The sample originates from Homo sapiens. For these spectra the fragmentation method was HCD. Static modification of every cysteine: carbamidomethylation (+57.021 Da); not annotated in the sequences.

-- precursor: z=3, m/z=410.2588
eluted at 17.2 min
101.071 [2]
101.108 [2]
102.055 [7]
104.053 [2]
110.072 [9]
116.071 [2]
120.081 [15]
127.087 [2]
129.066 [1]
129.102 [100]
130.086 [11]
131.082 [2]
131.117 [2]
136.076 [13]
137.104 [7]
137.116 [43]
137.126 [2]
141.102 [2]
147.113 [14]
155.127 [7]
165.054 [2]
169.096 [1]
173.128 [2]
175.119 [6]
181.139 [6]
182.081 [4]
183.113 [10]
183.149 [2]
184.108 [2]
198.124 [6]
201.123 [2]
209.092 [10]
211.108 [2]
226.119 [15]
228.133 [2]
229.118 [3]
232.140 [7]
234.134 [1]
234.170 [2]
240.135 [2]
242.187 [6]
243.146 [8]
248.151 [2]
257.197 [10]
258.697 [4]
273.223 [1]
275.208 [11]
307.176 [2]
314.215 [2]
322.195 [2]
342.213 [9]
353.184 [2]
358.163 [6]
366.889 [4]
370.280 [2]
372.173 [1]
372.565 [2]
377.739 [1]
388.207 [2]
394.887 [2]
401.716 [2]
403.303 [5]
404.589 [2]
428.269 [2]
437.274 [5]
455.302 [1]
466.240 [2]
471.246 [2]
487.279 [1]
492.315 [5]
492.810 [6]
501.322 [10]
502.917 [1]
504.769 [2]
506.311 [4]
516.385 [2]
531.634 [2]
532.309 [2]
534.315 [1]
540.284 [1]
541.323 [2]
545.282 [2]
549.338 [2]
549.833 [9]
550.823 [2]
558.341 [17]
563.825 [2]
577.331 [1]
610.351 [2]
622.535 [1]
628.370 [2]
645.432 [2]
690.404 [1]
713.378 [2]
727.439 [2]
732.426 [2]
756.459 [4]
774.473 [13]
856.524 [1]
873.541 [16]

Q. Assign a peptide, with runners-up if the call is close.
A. INKVEELKKK
Assignment confidence: confident
Could also be: none

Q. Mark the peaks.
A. 101.108 (immonium K), 102.055 (immonium E), 129.102 (y1-H2O), 130.086 (y1-NH3), 147.113 (y1), 211.108 (b2-NH3), 228.133 (b2), 257.197 (y2-H2O), 258.697 (y4^2), 275.208 (y2), 314.215 (y5-H2O^2), 342.213 (internal NKV), 358.163 (internal VEE), 370.280 (internal LKK), 372.565 (y9^3), 403.303 (y3), 428.269 (y7-H2O^2), 437.274 (y7^2), 455.302 (b4), 471.246 (internal VEEL), 492.315 (y8-H2O^2), 492.810 (y8-NH3^2), 501.322 (y8^2), 516.385 (y4), 549.338 (y9-H2O^2), 549.833 (y9-NH3^2), 558.341 (y9^2), 645.432 (y5), 713.378 (b6), 756.459 (y6-H2O), 774.473 (y6), 873.541 (y7)